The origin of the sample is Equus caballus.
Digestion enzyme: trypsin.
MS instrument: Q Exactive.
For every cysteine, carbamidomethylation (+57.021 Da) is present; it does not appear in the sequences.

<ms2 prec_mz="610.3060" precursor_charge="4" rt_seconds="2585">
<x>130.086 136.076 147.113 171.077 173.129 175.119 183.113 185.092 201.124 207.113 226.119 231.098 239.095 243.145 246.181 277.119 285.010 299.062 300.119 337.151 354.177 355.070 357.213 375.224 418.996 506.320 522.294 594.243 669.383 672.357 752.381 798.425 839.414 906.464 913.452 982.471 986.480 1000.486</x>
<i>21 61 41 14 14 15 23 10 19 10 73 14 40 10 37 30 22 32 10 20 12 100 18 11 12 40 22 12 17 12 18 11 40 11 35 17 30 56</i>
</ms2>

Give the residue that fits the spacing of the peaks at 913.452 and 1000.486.
The gap is 87.034, which matches serine (S), residue mass 87.032.

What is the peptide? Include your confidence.
IRVHYEDSPQQVFSTEFEVK [almost certain, 99%]

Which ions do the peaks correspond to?
- 147.113: y1
- 246.181: y2
- 375.224: y3
- 522.294: y4
- 752.381: y6
- 839.414: y7
- 986.480: y8
- 506.320: b4
- 669.383: b5
- 798.425: b6
- 913.452: b7
- 1000.486: b8
- 130.086: y1-NH3
- 357.213: y3-H2O
- 982.471: b8-H2O
- 185.092: internal-SP
- 226.119: internal-PQ
- 231.098: internal-TE
- 277.119: internal-EF
- 300.119: internal-DSP
- 354.177: internal-PQQ
- 136.076: immonium Y

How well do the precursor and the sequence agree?
The computed m/z is 610.3051; the error is therefore +1.4 ppm.

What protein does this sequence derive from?
Complement C3 (C3, A0A9L0SDT3), residues 205 to 224.

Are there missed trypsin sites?
missed=1; after R2.

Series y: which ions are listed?
y1, y2, y3, y4, y6, y7 and y8.